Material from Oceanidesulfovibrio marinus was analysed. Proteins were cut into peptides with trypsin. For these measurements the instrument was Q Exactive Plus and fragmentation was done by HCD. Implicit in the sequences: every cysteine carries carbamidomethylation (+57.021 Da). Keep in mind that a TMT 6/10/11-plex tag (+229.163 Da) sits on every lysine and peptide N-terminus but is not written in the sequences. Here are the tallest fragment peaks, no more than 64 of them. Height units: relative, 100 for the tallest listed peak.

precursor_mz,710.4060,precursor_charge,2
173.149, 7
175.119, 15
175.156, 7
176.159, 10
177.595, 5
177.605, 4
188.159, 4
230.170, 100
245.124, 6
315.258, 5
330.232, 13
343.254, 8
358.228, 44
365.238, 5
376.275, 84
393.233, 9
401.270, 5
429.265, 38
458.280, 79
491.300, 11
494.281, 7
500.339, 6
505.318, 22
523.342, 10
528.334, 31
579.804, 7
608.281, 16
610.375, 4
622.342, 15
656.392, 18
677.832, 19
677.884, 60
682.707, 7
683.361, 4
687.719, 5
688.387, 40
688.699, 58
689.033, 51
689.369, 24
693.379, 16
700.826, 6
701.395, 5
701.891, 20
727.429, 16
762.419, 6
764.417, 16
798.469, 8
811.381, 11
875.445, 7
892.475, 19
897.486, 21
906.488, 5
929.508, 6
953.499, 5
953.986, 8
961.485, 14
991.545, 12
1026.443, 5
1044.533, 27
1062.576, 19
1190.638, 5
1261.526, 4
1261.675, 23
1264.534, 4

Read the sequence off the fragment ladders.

With m/z 710.4060 and charge 2+, the precursor has a neutral mass of 1418.797 Da.

y series | from C-terminus | start H2O + H+ (19.018):
y1 376.275: +357.257 = K(+229.16)
y2 491.300: +115.025 = D
y3 622.342: +131.042 = M
y4 693.379: +71.037 = A
y5 764.417: +71.038 = A
y6 892.475: +128.058 = Q
y7 991.545: +99.070 = V
y8 1062.576: +71.031 = A
MH+ - last y ion: 357.23 = Q with the terminal +229.16

Stepping through the b ions from the N-terminus, beginning from a proton (1.007):
b1 358.228: +357.221 = Q with the terminal +229.16
b2 429.265: +71.037 = A
b3 528.334: +99.069 = V
b4 656.392: +128.058 = Q
b5 727.429: +71.037 = A
b6 798.469: +71.040 = A
b7 929.508: +131.039 = M
b8 1044.533: +115.025 = D
MH+ minus water minus the last b ion: 357.26 = K(+229.16)

It matches QAVQAAMDK, which is 1418.796 Da by calculation.

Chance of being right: 99%
Peaks accounted for: cleaved tag at 230.170, a1 at 330.232, b1 at 358.228, y1 at 376.275, a2 at 401.270, b2 at 429.265, y2 at 491.300, a3 at 500.339, b3 at 528.334, y3 at 622.342, b4 at 656.392, y4 at 693.379, precursor-H2O++ at 701.395, precursor-NH3++ at 701.891, b5 at 727.429, y5 at 764.417, b6 at 798.469, y6-NH3 at 875.445, y6 at 892.475, b7 at 929.508, y7 at 991.545, b8 at 1044.533, y8 at 1062.576